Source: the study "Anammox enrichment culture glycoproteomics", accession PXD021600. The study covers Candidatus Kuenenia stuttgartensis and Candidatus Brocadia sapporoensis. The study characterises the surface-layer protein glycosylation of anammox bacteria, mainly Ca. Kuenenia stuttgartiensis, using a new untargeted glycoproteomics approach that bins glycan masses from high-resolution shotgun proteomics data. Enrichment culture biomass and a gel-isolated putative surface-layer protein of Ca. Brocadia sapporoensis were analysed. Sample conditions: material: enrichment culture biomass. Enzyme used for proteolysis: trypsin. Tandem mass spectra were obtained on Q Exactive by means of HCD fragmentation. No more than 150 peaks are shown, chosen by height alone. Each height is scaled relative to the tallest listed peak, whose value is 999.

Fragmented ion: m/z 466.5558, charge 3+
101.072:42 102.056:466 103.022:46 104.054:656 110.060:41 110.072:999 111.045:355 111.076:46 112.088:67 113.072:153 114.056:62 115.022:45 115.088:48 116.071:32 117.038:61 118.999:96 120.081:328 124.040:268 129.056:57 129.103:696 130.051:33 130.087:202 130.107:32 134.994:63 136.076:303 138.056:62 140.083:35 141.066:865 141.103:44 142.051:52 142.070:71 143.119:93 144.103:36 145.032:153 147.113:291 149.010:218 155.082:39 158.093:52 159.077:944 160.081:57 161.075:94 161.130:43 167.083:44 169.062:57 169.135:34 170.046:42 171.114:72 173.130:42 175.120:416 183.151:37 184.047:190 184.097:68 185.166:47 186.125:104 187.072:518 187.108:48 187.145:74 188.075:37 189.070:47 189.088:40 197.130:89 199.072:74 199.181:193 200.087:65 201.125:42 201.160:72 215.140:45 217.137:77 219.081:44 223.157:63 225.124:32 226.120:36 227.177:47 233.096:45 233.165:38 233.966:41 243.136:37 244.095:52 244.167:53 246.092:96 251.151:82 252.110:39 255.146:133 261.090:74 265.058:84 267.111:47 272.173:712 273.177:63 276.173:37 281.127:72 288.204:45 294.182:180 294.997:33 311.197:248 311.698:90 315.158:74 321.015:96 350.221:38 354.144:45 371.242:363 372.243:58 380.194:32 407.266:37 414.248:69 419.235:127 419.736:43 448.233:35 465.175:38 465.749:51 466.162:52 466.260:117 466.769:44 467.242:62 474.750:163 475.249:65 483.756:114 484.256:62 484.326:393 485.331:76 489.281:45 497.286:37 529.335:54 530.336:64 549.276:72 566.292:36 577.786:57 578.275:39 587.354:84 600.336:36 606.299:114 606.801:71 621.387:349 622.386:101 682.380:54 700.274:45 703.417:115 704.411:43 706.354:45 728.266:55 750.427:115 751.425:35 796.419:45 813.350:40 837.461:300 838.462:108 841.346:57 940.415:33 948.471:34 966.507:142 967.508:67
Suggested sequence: GEGGMESEHLVPR, confident
Modifications: none
Intensity explained: 52%
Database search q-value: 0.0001
Protein: DNA-directed RNA polymerase subunit beta' (rpoC, Q1Q127)
Taxon: Kuenenia stuttgartiensis
Annotation: 102.056 -> Imm-E, 104.054 -> Imm-M, 110.072 -> Imm-H, 111.076 -> Imm-H isotope, 112.088 -> Imm-R-NH3, 158.093 -> y1-NH3, 159.077 -> a2, 160.081 -> a2 isotope, 161.075 -> int(GM-CO), 169.062 -> b2-H2O, 169.135 -> int(VP-CO), 175.120 -> y1, 186.125 -> y3++, 187.072 -> b2, 188.075 -> b2 isotope, 189.070 -> int(GM), 197.130 -> int(VP), 223.157 -> int(HL-CO), 233.096 -> int(ME-CO), 244.095 -> b3, 246.092 -> int(GGM), 251.151 -> int(HL), 255.146 -> y2-NH3, 261.090 -> int(ME), 267.111 -> int(EH), 272.173 -> y2, 273.177 -> y2 isotope, 311.197 -> y5++, 311.698 -> y5++ isotope, 350.221 -> int(HLV), 354.144 -> int(SEH), 371.242 -> y3, 372.243 -> y3 isotope, 380.194 -> int(EHL), 419.235 -> y7++, 419.736 -> y7++ isotope, 474.750 -> y8-H2O++, 475.249 -> y8-H2O++ isotope, 483.756 -> y8++, 484.256 -> y8++ isotope, 484.326 -> y4, 485.331 -> y4 isotope, 549.276 -> y9++, 577.786 -> y10++, 606.299 -> y11++, 606.801 -> y11++ isotope, 621.387 -> y5, 622.386 -> y5 isotope, 750.427 -> y6, 751.425 -> y6 isotope, 837.461 -> y7, 838.462 -> y7 isotope, 966.507 -> y8, 967.508 -> y8 isotope